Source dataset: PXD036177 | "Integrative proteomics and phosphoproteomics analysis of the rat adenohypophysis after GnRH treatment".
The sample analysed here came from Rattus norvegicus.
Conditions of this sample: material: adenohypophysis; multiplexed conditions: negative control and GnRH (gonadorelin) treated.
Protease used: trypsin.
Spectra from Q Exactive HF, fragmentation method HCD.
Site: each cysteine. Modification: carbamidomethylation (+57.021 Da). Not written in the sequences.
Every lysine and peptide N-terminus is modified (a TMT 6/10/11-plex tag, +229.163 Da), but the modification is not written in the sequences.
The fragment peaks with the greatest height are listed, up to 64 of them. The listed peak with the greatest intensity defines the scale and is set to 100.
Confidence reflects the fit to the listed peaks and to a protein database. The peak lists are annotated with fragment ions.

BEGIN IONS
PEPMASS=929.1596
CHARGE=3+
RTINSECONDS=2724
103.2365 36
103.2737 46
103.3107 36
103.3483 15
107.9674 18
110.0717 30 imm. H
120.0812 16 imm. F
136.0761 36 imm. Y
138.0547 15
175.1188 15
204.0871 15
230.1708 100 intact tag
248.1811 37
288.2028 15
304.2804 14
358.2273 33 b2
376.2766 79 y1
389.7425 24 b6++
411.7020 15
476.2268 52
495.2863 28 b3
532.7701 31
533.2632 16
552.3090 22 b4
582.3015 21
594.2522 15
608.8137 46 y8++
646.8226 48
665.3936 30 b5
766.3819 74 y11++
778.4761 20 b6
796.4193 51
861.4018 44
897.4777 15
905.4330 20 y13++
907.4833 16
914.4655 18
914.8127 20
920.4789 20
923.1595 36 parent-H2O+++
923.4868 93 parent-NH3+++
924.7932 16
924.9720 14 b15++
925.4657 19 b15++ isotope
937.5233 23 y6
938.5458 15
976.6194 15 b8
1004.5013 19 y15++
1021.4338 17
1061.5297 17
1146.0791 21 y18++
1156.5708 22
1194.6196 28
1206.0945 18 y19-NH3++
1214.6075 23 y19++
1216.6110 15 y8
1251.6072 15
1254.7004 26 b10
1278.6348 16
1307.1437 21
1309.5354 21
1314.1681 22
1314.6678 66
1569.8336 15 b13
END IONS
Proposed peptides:
#1 GAHGIIVVYDVTDQESFNNVK, carrying a sodium ion in place of a proton (+21.982 Da) at an undetermined site: probable, 90%
Precursor neutral mass: 2784.457 Da